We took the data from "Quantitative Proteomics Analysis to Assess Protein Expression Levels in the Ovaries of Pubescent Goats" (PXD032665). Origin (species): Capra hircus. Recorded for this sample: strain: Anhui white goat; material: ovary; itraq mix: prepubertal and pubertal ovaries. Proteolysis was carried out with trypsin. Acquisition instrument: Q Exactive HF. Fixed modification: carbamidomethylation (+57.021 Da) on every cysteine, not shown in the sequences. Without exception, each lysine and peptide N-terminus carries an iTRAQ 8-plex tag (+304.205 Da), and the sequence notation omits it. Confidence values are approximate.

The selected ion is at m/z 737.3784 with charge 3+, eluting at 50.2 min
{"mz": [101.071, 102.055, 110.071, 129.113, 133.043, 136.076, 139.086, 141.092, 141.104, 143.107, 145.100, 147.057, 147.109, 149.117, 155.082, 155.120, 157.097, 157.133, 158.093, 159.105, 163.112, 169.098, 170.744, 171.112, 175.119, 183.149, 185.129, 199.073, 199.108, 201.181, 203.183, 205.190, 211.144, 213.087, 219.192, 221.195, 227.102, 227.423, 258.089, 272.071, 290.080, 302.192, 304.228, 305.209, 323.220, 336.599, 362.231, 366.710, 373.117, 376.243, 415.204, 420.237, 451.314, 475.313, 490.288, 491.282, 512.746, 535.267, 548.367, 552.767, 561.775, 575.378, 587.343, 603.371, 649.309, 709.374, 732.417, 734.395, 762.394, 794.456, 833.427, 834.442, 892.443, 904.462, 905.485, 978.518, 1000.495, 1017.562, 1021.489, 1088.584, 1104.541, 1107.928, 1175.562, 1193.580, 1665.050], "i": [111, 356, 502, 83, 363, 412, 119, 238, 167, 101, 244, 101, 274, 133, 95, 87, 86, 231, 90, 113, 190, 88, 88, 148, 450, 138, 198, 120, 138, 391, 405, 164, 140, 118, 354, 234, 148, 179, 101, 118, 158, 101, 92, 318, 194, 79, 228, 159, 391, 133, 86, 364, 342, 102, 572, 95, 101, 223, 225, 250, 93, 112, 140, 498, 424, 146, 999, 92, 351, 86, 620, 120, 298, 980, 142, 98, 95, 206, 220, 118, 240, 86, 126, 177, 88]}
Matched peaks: y1 = 175.119, y4 = 535.267, y5 = 649.309, y6 = 762.394, y7 = 833.427, y8 = 904.462, y9 = 1017.562, y10 = 1088.584, b1 = 362.231, b2 = 490.288, b3 = 603.371, b4 = 732.417, b5 = 892.443, b6 = 1021.489, b8 = 1193.580, y1-17 = 158.093, b7-18 = 1104.541, b8-18 = 1175.562, a3 = 575.378, Q immonium = 101.071, E immonium = 102.055, R immonium = 129.113, C(cam) immonium = 133.043, cleaved tag = 305.209
Peptide matches:
- GQLECETAIAALNSCLR - very strong, 99%
PTMs: only the fixed ones
Share of listed intensity explained: 44%
Bonds covered: 14 of 16
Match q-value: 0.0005
Precursor neutral mass: 2209.113 Da
Order not fixed by the main ion series: S14-L16